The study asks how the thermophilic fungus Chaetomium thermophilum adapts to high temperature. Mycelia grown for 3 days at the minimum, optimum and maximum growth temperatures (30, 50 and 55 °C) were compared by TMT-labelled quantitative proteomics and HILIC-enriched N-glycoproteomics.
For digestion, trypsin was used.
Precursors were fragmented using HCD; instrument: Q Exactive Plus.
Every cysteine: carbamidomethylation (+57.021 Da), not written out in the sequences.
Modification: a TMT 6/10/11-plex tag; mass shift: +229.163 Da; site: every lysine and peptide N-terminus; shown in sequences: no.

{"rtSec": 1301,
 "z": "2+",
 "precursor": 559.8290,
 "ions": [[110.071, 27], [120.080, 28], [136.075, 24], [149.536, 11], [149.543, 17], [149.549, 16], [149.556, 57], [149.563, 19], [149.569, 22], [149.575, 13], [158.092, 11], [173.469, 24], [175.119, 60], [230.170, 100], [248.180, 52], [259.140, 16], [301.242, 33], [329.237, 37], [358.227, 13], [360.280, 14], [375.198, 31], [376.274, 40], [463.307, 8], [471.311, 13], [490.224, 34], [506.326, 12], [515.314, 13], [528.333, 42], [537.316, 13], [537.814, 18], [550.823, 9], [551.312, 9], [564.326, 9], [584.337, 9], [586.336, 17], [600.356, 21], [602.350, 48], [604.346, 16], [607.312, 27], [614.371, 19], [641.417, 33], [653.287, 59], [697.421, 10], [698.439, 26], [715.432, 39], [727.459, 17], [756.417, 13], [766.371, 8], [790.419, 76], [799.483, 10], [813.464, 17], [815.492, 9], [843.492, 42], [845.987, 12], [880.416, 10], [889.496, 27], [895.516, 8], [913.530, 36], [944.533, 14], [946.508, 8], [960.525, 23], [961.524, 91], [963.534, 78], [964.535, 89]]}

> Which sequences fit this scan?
{"VWSLQTR": "99%"}

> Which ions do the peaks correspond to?
y1-NH3 158.092, y1 175.119, tag ion 230.170, y2-NH3 259.140, a1 301.242, b1 329.237, b2 515.314, p-H2O²⁺ 550.823, p-NH3²⁺ 551.312, b3-H2O 584.337, y5-H2O 586.336, b3 602.350, y5 604.346, b4-H2O 697.421, b4 715.432, y6 790.419, a5 815.492, b5 843.492, b6 944.533